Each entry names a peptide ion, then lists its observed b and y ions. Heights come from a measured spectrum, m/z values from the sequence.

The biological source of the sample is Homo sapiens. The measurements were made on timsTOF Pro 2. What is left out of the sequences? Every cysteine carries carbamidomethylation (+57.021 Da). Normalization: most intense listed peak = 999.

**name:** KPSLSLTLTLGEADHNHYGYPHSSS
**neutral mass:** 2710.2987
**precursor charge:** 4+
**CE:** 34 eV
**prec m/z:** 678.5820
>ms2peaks
313.1870, 536 <b3>;
417.1729, 536 <y4>;
471.2870, 390 <b9++>;
513.3031, 458 <b5>;
514.2256, 351 <y5>;
626.3872, 551 <b6>;
677.2889, 351 <y6>;
700.7844, 385 <y12++>;
727.4349, 999 <b7>;
734.3104, 317 <y7>;
736.3029, 180 <y13++>;
800.8242, 458 <y14++>;
829.3350, 736 <y15++>;
840.5189, 249 <b8>;
885.8770, 882 <y16++>;
897.3737, 224 <y8>;
936.4008, 356 <y17++>;
941.5666, 268 <b9>;
992.9428, 478 <y18++>;
1034.4326, 292 <y9>;
1099.5475, 404 <b20++>;
1148.4756, 302 <y10>;
1311.7518, 44 <b13>;
1400.5614, 443 <y12>

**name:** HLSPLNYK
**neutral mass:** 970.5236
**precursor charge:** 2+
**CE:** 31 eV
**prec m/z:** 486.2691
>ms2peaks
424.2191, 550 <y3>;
435.2350, 379 <b4>;
634.3559, 405 <y5>;
662.3621, 335 <b6>;
721.3879, 999 <y6>;
834.4720, 360 <y7>

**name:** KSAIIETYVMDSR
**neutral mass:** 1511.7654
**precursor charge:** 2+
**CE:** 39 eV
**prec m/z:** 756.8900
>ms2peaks
262.1510, 898 <y2>;
377.1779, 999 <y3>;
513.3395, 757 <b5>;
770.3502, 666 <y6>;
1000.4404, 596 <y8>;
1113.5245, 343 <y9>;
1251.6289, 323 <b11>;
1384.6777, 474 <y12>

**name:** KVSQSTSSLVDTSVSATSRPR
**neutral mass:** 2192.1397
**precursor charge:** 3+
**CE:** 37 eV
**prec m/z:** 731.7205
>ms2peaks
531.2885, 684 <y10++>;
781.9103, 657 <y15++>;
805.4050, 694 <b8>;
875.9501, 999 <y17++>;
939.9794, 842 <y18++>;
960.5221, 324 <y9>;
983.4954, 823 <y19++>;
1017.5575, 83 <b10>;
1033.0297, 83 <y20++>;
1132.5845, 796 <b11>

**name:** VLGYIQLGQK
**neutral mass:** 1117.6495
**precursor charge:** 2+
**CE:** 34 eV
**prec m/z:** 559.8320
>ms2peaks
213.1598, 296 <b2>;
270.1812, 214 <b3>;
275.1714, 169 <y2>;
332.1928, 133 <y3>;
433.2445, 161 <b4>;
445.2769, 206 <y4>;
573.3355, 141 <y5>;
686.4196, 762 <y6>;
849.4829, 100 <y7>;
906.5043, 999 <y8>;
1019.5884, 196 <y9>

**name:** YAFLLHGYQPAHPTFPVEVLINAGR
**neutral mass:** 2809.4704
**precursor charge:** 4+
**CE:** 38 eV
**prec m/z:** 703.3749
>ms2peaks
322.1979, 536 <y6++>;
373.2052, 743 <b6++>;
382.1761, 505 <b3>;
417.2205, 761 <y4>;
530.3045, 548 <y5>;
643.3886, 859 <y6>;
699.8513, 999 <b12++>;
742.4570, 639 <y7>;
745.4032, 280 <b6>;
802.4246, 560 <b7>;
871.4996, 317 <y8>;
872.4357, 414 <b15++>;
965.4880, 530 <b8>;
970.4963, 603 <b17++>;
970.5680, 207 <y9>;
1035.0176, 993 <b18++>;
1084.5519, 426 <b19++>;
1093.5465, 329 <b9>;
1214.6892, 55 <y11>

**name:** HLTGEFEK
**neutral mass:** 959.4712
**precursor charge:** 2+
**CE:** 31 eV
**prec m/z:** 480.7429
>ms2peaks
251.1503, 400 <b2>;
276.1554, 216 <y2>;
352.1979, 375 <b3>;
409.2194, 429 <b4>;
423.2238, 418 <y3>;
538.2620, 898 <b5>;
552.2664, 289 <y4>;
609.2878, 343 <y5>;
685.3304, 357 <b6>;
710.3356, 999 <y6>;
814.3730, 415 <b7>;
823.4196, 386 <y7>

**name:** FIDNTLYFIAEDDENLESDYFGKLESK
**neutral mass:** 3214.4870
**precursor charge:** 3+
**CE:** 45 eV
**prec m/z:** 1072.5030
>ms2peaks
376.1867, 659 <b3>;
486.2635, 733 <y8++>;
591.2773, 548 <b5>;
604.3665, 222 <y5>;
651.8143, 999 <y11++>;
661.3879, 407 <y6>;
704.3614, 348 <b6>;
867.4247, 444 <b7>;
971.5197, 274 <y8>;
1009.4473, 481 <y17++>;
1044.9658, 777 <y18++>;
1086.5466, 185 <y9>;
1101.5078, 799 <y19++>;
1127.5771, 67 <b9>;
1175.0421, 710 <y20++>;
1256.5737, 215 <y21++>;
1420.6611, 688 <y24++>;
1478.1746, 444 <y25++>

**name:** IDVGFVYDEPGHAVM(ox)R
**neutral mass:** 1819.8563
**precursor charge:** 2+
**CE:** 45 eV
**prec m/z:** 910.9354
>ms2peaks
385.2082, 859 <b4>;
421.2228, 719 <y3>;
532.2766, 759 <b5>;
631.3450, 859 <b6>;
783.3930, 589 <y7>;
912.4356, 999 <y8>;
1027.4625, 549 <y9>;
1190.5259, 809 <y10>;
1192.5521, 529 <b11>;
1289.5942, 559 <y11>